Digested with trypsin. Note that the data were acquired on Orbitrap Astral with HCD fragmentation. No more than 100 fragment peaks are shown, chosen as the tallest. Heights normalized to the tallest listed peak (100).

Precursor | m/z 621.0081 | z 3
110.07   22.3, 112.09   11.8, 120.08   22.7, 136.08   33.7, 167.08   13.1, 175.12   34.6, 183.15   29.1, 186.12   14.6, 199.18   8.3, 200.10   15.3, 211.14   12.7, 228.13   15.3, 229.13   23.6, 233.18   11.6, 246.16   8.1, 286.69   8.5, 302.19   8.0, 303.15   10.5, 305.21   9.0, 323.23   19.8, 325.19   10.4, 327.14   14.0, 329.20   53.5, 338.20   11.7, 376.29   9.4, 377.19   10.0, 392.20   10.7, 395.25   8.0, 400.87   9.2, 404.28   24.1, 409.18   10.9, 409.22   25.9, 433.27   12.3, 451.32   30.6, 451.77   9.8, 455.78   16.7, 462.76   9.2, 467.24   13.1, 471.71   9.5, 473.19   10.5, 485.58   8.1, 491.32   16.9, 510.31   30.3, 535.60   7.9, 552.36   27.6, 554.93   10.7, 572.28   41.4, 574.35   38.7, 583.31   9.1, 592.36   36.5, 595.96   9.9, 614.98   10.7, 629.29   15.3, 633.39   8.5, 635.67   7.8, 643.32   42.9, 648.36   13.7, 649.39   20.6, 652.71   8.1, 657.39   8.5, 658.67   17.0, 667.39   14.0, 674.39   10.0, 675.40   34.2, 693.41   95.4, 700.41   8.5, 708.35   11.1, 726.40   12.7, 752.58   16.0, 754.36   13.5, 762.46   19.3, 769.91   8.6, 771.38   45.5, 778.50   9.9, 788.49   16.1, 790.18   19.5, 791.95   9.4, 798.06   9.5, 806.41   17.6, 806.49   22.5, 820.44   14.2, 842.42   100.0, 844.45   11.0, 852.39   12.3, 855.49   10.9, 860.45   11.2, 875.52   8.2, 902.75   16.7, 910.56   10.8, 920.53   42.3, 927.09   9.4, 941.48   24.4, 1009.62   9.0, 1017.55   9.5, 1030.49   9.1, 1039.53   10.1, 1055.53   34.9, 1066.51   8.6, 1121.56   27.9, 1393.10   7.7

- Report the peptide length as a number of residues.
  Peptide length = 14 residues.

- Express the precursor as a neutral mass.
  The calculation (m/z − 1.00728) × 3 returns 1860.002 Da.

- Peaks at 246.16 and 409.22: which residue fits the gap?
  Delta = 163.06; match: tyrosine (Y) (residue mass 163.06).

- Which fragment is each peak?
  m/z 175.12: y1
m/z 246.16: y2
m/z 409.22: y3
m/z 572.28: y4
m/z 643.32: y5
m/z 771.38: y6
m/z 842.42: y7
m/z 941.48: y8
m/z 1055.53: y9
m/z 404.28: b1
m/z 491.32: b2
m/z 592.36: b3
m/z 693.41: b4
m/z 806.49: b5
m/z 920.53: b6
m/z 229.13: y2-NH3
m/z 392.20: y3-NH3
m/z 754.36: y6-NH3
m/z 574.35: b3-H2O
m/z 675.40: b4-H2O
m/z 788.49: b5-H2O
m/z 376.29: a1
m/z 778.50: a5
m/z 200.10: internal AQ
m/z 228.13: internal LN
m/z 327.14: internal YY
m/z 112.09: Imm-R-NH3
m/z 136.08: Imm-Y
m/z 305.21: intact tag

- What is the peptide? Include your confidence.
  {"(tmtpro)-VSTTLNVAQAYYAR": "99%"}